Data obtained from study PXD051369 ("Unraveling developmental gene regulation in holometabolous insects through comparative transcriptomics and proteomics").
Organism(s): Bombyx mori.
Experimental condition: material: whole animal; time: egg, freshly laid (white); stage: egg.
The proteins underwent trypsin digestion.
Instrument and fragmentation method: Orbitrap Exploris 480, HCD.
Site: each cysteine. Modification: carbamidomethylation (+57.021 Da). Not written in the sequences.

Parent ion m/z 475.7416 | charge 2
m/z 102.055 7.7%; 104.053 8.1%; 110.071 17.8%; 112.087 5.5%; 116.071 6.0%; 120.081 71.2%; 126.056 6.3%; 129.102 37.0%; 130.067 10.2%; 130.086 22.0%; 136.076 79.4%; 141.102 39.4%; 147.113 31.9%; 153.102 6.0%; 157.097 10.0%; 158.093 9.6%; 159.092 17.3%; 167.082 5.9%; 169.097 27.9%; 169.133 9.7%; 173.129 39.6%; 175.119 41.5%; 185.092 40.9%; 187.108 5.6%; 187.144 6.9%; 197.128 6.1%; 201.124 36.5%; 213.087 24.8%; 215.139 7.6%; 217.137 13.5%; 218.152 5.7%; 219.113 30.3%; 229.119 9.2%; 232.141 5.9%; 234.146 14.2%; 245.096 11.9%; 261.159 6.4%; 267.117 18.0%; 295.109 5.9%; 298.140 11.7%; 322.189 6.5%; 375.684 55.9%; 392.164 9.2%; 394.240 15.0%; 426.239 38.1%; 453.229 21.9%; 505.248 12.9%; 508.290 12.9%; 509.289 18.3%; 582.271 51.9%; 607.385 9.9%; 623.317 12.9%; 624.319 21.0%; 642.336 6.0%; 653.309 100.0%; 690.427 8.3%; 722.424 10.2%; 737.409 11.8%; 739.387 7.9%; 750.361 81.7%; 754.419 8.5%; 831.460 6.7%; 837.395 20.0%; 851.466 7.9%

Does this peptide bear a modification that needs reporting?
No, none to report.

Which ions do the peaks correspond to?
immonium E = 102.06; immonium M = 104.05; immonium R-NH3 = 112.09; immonium F = 120.08; int PA-CO = 141.10; int SP-CO = 157.10; y1-NH3 = 158.09; int SP-H2O = 167.08; int PA = 169.10; a2 = 173.13; y1 = 175.12; int SP = 185.09; b2 = 201.12; int PAE = 298.14; y2 = 322.19; y6(2+) = 375.68; y3 = 453.23; y4 = 582.27; y5 = 653.31; y6 = 750.36; y7 = 837.40

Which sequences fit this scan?
ISPAEMFR
Chance of being right: 99%

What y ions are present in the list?
y1, y2, y3, y4, y5, y6 and y7.

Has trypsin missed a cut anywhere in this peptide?
None.

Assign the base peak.
m/z 653.309 is due to y5, that is, the last 5 residues (AEMFR), charge 1+.